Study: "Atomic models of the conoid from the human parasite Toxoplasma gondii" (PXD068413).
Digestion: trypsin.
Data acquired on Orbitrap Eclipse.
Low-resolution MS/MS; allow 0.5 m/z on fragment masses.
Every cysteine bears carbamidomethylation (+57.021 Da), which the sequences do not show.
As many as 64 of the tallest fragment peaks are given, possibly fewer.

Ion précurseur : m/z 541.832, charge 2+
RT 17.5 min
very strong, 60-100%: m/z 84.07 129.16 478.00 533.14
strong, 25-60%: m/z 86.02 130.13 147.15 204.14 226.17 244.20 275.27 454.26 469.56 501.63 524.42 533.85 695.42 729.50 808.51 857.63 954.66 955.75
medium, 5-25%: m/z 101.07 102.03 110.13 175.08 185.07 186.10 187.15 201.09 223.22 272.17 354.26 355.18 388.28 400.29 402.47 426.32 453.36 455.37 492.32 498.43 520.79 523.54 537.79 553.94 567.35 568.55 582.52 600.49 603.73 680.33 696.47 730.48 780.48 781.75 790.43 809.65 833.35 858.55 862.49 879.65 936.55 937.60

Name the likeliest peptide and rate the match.
KPQEVLIAGK (prob. 0.99)

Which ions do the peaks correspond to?
86.02: L/I immonium | 101.07: a1 | 129.16: y1-H2O | 147.15: y1 | 187.15: y2-NH3 | 204.14: y2 | 226.17: b2 | 275.27: y3 | 354.26: b3 | 388.28: y4 | 478.00: y9 2+ | 533.14: p-H2O 2+ | 600.49: y6 | 695.42: b6 | 696.47: b6 13C | 729.50: y7 | 730.48: y7 13C | 790.43: b7-H2O | 808.51: b7 | 857.63: y8 | 858.55: y8 13C | 862.49: b8-NH3 | 879.65: b8 | 936.55: b9 | 937.60: y9-NH3 | 954.66: y9 | 955.75: y9 13C

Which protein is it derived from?
Fatty acyl-CoA desaturase, putative (TGME49_238950, S8F4W5), residues 489 to 498.

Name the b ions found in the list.
b2, b3, b6, b7, b8 and b9.

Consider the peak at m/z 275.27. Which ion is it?
m/z 275.27 is y3: the last 3 residues (AGK), charge 1+.

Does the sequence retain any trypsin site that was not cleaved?
Missed sites: 0.